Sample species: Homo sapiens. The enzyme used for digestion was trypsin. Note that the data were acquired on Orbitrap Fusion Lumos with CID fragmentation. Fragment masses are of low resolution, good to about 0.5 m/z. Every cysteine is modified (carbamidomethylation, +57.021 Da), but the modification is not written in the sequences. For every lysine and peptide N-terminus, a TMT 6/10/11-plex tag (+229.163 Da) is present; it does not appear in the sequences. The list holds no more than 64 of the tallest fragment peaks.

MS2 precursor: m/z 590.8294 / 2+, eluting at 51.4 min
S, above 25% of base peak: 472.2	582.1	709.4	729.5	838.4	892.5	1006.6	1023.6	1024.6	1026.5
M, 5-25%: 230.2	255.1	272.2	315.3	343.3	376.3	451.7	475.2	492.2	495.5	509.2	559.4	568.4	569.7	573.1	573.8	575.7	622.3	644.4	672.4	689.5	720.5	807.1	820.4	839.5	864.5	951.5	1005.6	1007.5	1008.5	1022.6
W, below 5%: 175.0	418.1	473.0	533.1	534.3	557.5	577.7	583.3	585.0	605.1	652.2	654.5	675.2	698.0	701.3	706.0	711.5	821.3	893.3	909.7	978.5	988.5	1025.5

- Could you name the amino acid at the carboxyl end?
  The residue is arginine (R).

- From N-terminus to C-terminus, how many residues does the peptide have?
  A total of 8 residues.

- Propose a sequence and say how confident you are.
  IESLGYNR - very strong, 99%

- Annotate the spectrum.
  582.1,parent-H2O(2+)
838.4,y7
709.4,y6
1006.6,b7
729.5,b5
472.2,b2
892.5,b6
672.4,b4
559.4,b3
343.3,b1
622.3,y5
864.5,a6
315.3,a1
509.2,y4
272.2,y2-NH3
839.5,y7+i
820.4,y7-H2O
644.4,a4
492.2,y4-NH3
1007.5,b7+i
255.1,y4(2+)
893.3,b6+i
175.0,y1
978.5,a7
988.5,b7-H2O
711.5,b5-H2O
654.5,b4-H2O